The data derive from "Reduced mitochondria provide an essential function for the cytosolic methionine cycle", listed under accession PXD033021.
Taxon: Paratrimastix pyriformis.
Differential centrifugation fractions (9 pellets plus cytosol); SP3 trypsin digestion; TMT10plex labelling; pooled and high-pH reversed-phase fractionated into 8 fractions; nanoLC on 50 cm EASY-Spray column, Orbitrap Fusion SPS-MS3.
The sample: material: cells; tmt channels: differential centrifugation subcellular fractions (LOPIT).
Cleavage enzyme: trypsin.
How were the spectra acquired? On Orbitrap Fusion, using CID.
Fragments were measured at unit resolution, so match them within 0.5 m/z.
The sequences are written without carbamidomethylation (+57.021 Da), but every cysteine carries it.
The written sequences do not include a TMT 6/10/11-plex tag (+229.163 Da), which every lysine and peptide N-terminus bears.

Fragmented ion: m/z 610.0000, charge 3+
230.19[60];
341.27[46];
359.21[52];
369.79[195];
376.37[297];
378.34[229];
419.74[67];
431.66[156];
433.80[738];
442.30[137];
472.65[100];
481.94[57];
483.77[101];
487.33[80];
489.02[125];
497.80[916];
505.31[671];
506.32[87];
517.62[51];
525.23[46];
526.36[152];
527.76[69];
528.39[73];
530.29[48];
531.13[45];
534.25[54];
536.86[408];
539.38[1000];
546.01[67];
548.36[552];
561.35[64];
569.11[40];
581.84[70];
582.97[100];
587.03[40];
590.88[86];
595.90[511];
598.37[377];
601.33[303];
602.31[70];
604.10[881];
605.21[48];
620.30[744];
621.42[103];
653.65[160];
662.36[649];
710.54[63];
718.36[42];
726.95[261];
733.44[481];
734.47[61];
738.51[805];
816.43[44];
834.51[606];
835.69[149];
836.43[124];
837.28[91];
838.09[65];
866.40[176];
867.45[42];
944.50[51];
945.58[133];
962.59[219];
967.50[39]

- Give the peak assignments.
  y1 +K (376.37); y2 +E (505.31); y3 +D (620.30); y4 +L (733.44); y5 +T (834.51); y6 +Q (962.59); y6++ (481.94); y7++ +Q (546.01); b1 +E (359.21); b3 +LE (601.33); b4 +H (738.51); b4++ (369.79); b5 +Q (866.40); b5++ (433.80); b6++ +Q (497.80); b7++ +T (548.36); b9++ +LD (662.36); y2-H2O (487.33); y6-H2O (944.50); b7-H2O++ (539.38); b8-H2O++ (595.90); precursor-H2O+++ (604.10); y2 M+1 (506.32); y3 M+1 (621.42); y4 M+1 (734.47); y5 M+1 (835.69); b5 M+1 (867.45)

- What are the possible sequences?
  ELEHQQTLDEK - very high, 99%

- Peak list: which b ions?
  b1, b3, b4, b5, b6, b7 and b9.

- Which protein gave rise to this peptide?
  Alpha-actinin A (PAPYR_10900, A0ABQ8U4V7), residues 643 to 653.

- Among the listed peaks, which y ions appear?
  y1, y2, y3, y4, y5, y6 and y7.